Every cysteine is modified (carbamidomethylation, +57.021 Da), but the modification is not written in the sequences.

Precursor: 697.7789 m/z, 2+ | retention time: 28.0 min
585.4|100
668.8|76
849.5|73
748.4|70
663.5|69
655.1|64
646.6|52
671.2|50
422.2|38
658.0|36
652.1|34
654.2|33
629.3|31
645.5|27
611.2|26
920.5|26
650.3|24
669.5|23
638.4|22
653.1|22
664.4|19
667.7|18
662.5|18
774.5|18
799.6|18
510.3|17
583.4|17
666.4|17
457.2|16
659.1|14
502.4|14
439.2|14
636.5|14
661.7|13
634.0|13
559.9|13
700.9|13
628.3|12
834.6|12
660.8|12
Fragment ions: 422.2 = y3 +CSR, 585.4 = y4 +Y, 748.4 = y5 +Y, 849.5 = y6 +T, 920.5 = y7 +A, 457.2 = b4-H2O, 629.3 = b6-H2O
Candidates, best first:
  EEDTATYYCSR (secure, 99%)
Calculated monoisotopic mass: 1393.5456 Da | Error: -1.7 ppm | Explained intensity: 29% | Bonds covered: 5 of 10 | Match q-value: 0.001 | Protein match: Anti-V3 immunglobulin heavy chain (A0A978W7C8) | Neutral mass: 1393.543 Da | Order not fixed by the main ion series: E1-T4, C9-R11

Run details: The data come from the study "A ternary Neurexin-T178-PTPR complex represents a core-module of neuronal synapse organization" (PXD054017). The study covers Mus musculus and Rattus norvegicus. Experimental condition: material: brain membrane fraction; treatment: affinity purification with anti-NLGN3; method: Orbitrap Elite, CID top10. The proteins had been digested by trypsin. Precursor fragmentation: CID. Fragment m/z values are accurate only to about 0.5.